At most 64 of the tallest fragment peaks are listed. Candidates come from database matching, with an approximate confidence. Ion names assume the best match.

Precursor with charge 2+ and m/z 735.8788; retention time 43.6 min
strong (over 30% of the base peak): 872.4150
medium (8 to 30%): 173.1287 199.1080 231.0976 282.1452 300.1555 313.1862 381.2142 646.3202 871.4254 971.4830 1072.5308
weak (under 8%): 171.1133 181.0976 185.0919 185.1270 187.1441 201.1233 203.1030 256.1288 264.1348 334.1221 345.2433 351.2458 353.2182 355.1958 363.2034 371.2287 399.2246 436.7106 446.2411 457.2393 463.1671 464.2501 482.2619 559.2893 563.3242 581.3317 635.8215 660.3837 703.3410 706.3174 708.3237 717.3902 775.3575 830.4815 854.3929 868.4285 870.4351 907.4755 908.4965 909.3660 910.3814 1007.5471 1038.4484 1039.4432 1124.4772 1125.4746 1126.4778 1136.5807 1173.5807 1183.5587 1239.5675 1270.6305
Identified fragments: 171.1133 [int. PT-28] | 173.1287 [a2] | 181.0976 [int. PT-18] | 185.0919 [int. SP] | 185.1270 [y1] | 199.1080 [int. PT] | 201.1233 [b2] | 203.1030 [int. TT] | 282.1452 [int. PTT-18] | 300.1555 [int. PTT] | 371.2287 [a4] | 381.2142 [b4-18] | 399.2246 [b4] | 436.7106 [y7(2+)] | 482.2619 [b5-18] | 559.2893 [y4] | 581.3317 [b6-18] | 635.8215 [y11(2+)] | 646.3202 [y5] | 775.3575 [y6] | 872.4150 [y7] | 971.4830 [y8] | 1072.5308 [y9] | 1173.5807 [y10] | 1270.6305 [y11]
Shortlist:
  SLPTTVPESPNYR(+10.01) [99%]
Modified residues: a heavy SILAC label on R13; Calculated mass: 1469.7390 Da; Mass error: +2.8 ppm; Explained intensity: 66%; Cleavages seen: 9 of 12; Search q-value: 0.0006; Organism: Homo sapiens; Measured neutral mass: 1469.743 Da

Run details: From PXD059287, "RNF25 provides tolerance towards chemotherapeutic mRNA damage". The sample material stems from Homo sapiens. Sample details: strain: HAP1; material: cells; dose: 5 µM; time: 4 hours; extract: diGly (ubiquitin remnant) peptide enrichment. Proteolytic enzyme: trypsin. Instrument and fragmentation method: Q Exactive Plus, HCD.